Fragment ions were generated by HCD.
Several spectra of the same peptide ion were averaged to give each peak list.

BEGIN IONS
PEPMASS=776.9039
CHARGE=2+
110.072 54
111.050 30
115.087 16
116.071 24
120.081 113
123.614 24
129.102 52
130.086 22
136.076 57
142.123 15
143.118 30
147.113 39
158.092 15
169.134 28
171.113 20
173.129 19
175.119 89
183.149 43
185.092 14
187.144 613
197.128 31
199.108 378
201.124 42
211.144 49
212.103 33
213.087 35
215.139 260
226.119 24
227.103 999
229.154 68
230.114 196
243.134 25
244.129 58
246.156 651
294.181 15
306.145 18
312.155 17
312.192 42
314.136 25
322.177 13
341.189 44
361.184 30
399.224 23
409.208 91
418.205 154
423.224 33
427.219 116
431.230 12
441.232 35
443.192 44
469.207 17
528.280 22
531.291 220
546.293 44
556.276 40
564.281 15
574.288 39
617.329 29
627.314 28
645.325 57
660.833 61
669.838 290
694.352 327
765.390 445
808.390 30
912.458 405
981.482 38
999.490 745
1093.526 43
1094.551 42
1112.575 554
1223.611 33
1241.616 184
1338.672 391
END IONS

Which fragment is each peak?
227.10,int(PE)
999.49,y(9)
246.16,y(2)
187.14,a(2)
1112.58,y(10)
765.39,y(7)
912.46,y(8)
1338.67,y(12)
199.11,int(PE-CO)
694.35,y(6)
669.84,y(12)²⁺
215.14,b(2)
531.29,y(5)
1241.62,y(11)
418.21,y(4)
427.22,int(PELS)
120.08,immonium F
175.12,y(1)
660.83,y(12)-H2O²⁺
645.33,int(PELSFA)
136.08,immonium Y
211.14,int(LP)
183.15,int(LP-CO)
201.12,int(LS)
312.19,b(3)
574.29,int(PELSF)
981.48,y(9)-H2O
441.23,b(4)
1223.61,y(11)-H2O
423.22,b(4)-H2O
197.13,b(2)-H2O
143.12,int(LG-CO)
361.18,y(3)
243.13,int(EL)
171.11,int(LG)
173.13,int(LS-CO)
306.15,int(SFA)
469.21,int(SFAY)
294.18,b(3)-H2O
158.09,y(1)-NH3

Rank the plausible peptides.
TLPELSFAYLGDAR
Confidence in the match: confident
Also possible: n/a

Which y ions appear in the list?
y1, y2, y3, y4, y5, y6, y7, y8, y9, y10, y11 and y12.